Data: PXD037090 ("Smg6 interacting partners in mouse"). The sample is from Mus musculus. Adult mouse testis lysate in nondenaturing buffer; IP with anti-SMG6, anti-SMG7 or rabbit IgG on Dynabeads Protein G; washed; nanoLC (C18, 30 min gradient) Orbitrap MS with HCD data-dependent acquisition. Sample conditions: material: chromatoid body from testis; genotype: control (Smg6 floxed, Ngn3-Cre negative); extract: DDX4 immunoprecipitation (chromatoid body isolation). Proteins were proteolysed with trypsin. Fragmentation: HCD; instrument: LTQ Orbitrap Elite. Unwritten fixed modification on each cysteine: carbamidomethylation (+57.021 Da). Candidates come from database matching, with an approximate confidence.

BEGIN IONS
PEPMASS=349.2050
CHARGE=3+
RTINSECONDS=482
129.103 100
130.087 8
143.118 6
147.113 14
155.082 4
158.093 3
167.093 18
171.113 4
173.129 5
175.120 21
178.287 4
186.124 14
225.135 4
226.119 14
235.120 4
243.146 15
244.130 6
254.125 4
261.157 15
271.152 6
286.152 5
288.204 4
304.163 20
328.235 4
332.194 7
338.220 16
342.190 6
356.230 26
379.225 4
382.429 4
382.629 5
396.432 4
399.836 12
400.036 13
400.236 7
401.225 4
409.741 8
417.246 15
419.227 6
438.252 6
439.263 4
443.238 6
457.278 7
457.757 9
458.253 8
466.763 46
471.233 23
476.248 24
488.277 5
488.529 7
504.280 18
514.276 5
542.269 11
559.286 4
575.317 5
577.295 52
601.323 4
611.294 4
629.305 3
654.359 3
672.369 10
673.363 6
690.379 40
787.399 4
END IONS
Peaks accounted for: 147.11 [y1], 261.16 [y2], 332.19 [y3], 419.23 [y4], 476.25 [y5], 577.30 [y6], 690.38 [y7], 409.74 [y8++], 438.25 [y9++], 466.76 [y10++], 171.11 [b2], 356.23 [b4], 129.10 [y1-H2O], 130.09 [y1-NH3], 243.15 [y2-H2O], 244.13 [y2-NH3], 559.29 [y6-H2O], 672.37 [y7-H2O], 401.23 [y8-NH3++], 457.76 [y10-H2O++], 458.25 [y10-NH3++], 338.22 [b4-H2O], 143.12 [a2], 328.24 [a4], 186.12 [internal-GK]
Proposed sequence: LGGKLTGSANK [99%]
Elemental formula: C44H80N14O15
Precursor error: +0.4 ppm
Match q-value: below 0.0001
Source protein: Poly [ADP-ribose] polymerase 1 (Parp1, P11103)
Species: Mus musculus
Precursor neutral mass: 1044.593 Da